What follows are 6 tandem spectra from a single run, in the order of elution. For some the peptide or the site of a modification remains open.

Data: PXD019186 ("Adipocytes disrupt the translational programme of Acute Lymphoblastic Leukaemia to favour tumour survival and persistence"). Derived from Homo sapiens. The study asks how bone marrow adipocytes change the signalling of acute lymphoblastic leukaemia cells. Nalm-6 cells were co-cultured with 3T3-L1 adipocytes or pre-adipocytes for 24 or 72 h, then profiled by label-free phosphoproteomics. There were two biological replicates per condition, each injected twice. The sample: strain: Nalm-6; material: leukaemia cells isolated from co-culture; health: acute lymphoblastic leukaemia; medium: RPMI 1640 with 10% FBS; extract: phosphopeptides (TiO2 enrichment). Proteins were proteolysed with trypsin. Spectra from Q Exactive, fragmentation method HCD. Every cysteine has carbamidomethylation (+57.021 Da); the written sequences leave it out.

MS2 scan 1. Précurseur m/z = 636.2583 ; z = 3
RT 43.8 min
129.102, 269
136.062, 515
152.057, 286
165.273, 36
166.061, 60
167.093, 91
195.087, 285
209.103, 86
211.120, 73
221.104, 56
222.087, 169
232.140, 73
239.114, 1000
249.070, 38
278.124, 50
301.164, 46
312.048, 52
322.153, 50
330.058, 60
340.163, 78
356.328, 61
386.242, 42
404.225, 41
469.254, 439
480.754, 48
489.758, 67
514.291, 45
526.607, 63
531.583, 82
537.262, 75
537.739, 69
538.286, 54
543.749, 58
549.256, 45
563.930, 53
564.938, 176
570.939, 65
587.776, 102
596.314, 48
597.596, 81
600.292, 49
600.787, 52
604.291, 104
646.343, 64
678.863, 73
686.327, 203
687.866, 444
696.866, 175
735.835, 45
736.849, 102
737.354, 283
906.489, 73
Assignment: THTTALAGRS(+79.97)PS(+79.97)PAS(+79.97)GR (65%) or THTT(+79.97)ALAGRSPS(+79.97)PAS(+79.97)GR (20%) or THT(+79.97)TALAGRSPS(+79.97)PAS(+79.97)GR (5%)
The peaks do not settle the modification site.
Fragment ions under the best match:
| m/z | ion |
|---|---|
| 239.114 | b2 |
| 469.254 | y5-98 |
| 340.163 | b3 |
| 232.140 | y2 |
| 211.120 | a2 |
| 489.758 | b10-98(2+) |
| 221.104 | b4(2+) |
| 538.286 | b11-98(2+) |
| 322.153 | b3-18 |
| 301.164 | y3-98 |

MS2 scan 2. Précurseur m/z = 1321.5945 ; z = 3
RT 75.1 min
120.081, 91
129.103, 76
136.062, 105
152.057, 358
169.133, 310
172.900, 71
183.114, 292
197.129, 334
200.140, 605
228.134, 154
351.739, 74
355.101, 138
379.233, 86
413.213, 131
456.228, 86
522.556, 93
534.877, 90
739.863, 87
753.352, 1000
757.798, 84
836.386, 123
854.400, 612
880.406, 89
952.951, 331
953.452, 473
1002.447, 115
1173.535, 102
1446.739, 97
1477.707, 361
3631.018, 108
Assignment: QVPVM(+15.99)QGTGMQGASIQGGSQPGGFS(+79.97)PGQNQVTPQDHEK as its M+2 isotope (60%)
Fragment ions:
| m/z | ion |
|---|---|
| 753.352 | y6 |
| 854.400 | y7 |
| 200.140 | a2 |
| 953.452 | y18-98(2+)+i |
| 1477.707 | y13 |
| 197.129 | int VP |
| 952.951 | y18-98(2+) |
| 169.133 | int VP-28 |
| 228.134 | b2 |
| 413.213 | y3 |
| 836.386 | y7-18 |
| 1173.535 | b11 |
| 120.081 | F immonium |
| 129.103 | y1-18 |

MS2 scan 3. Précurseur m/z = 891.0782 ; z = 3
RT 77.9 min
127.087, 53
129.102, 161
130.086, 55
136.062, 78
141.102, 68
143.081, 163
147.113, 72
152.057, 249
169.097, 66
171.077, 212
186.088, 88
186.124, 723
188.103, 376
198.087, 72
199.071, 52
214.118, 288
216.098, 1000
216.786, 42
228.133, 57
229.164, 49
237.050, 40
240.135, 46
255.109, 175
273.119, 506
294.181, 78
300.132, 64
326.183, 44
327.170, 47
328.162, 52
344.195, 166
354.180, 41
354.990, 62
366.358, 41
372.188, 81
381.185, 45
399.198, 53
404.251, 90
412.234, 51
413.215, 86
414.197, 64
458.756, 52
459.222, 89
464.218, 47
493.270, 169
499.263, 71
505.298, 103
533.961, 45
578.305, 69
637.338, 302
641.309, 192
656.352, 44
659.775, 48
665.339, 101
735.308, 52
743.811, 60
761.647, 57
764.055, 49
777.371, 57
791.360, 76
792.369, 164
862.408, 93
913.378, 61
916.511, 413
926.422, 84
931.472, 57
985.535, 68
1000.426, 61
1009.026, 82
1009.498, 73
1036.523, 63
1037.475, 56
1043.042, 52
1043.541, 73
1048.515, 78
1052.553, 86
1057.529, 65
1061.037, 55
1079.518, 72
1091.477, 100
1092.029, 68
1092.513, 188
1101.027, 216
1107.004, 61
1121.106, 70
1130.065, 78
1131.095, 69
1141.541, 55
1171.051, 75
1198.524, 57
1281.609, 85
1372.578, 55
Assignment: NTGVSPASRPS(+79.97)PGTPTS(+79.97)PSNLTSGLK as its M+1 isotope (60%) or NTGVSPASRPSPGT(+79.97)PTS(+79.97)PSNLTSGLK as its M+1 isotope (15%) or NTGVSPAS(+79.97)RPSPGTPTS(+79.97)PSNLTSGLK as its M+1 isotope (10%)
The peaks do not settle the modification site.
Fragment ions under the best match:
| m/z | ion |
|---|---|
| 216.098 | b2 |
| 273.119 | b3 |
| 916.511 | y9 |
| 188.103 | a2 |
| 1101.027 | y22-98(2+) |
| 641.309 | y12(2+) |
| 255.109 | b3-18 |
| 493.270 | y10-98(2+) |
| 344.195 | a4 |
| 129.102 | y1-18 |
| 505.298 | y5 |
| 404.251 | y4 |
| 459.222 | b5 |
| 1281.609 | y12 |
| 372.188 | b4 |
| 147.113 | y1 |
| 198.087 | b2-18 |
| 985.535 | y10-98 |
| 1036.523 | b11-98 |
| 130.086 | y1-17 |
| 1372.578 | b14-17 |
| 458.756 | y9(2+) |
| 199.071 | b2-17 |
| 354.180 | b4-18 |

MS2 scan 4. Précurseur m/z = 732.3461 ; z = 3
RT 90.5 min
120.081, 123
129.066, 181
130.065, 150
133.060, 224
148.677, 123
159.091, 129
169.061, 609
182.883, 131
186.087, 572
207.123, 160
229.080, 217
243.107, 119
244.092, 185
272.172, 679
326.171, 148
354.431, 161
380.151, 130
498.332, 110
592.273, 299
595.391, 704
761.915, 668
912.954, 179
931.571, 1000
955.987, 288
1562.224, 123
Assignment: GQGESDPLDHEPAVS(+79.97)PLLPR as its M+1 isotope (90%)
Modifications: phosphorylation on S15 | Intensity explained: 70% | Cleavages seen: 5 of 19 | Stretches of unproven order: G1-Q2, E4-S15, P19-R20
Fragment ions:
| m/z | ion |
|---|---|
| 931.571 | y9-98 |
| 595.391 | y5 |
| 272.172 | y2 |
| 761.915 | y14-98(2+) |
| 169.061 | b2-17 |
| 186.087 | b2 |
| 592.273 | int PLDHE |
| 955.987 | y18-98(2+) |
| 326.171 | int DPL |
| 243.107 | b3 |
| 498.332 | y4 |

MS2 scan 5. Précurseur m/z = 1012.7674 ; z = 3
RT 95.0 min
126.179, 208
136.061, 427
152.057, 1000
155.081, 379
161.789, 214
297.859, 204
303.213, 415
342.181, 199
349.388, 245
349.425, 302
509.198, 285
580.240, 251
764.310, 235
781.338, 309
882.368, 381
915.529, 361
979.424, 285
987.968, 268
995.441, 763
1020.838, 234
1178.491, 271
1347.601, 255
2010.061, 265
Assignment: TSTYDNVPSLPGS(+79.97)PGEEASALSSQACDSK as its M+1 isotope (35%) or TSTYDNVPS(+79.97)LPGSPGEEASALSSQACDSK as its M+1 isotope (15%) or TSTYDNVPSLPGSPGEEAS(+79.97)ALSSQACDSK as its M+1 isotope (10%)
The peaks do not settle the modification site.
Fragment ions under the best match:
| m/z | ion |
|---|---|
| 995.441 | y9 |
| 882.368 | y8 |
| 781.338 | b7 |
| 509.198 | y4 |
| 580.240 | y5 |
| 764.310 | b7-17 |

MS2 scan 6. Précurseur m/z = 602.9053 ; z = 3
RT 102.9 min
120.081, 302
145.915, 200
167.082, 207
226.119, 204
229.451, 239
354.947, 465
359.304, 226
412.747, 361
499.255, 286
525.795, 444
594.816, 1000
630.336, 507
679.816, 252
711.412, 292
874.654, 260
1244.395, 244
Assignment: S(+79.97)S(+79.97)PASS(+79.97)PELPWRPR (25%) or SS(+79.97)PAS(+79.97)S(+79.97)PELPWRPR (20%) or S(+79.97)S(+79.97)PAS(+79.97)SPELPWRPR (5%) or S(+79.97)SPAS(+79.97)S(+79.97)PELPWRPR (5%)
The peaks do not settle the modification site.
Fragment ions under the best match:
| m/z | ion |
|---|---|
| 525.795 | y8(2+) |
| 412.747 | y6(2+) |
| 711.412 | y5 |
| 679.816 | y11-17(2+) |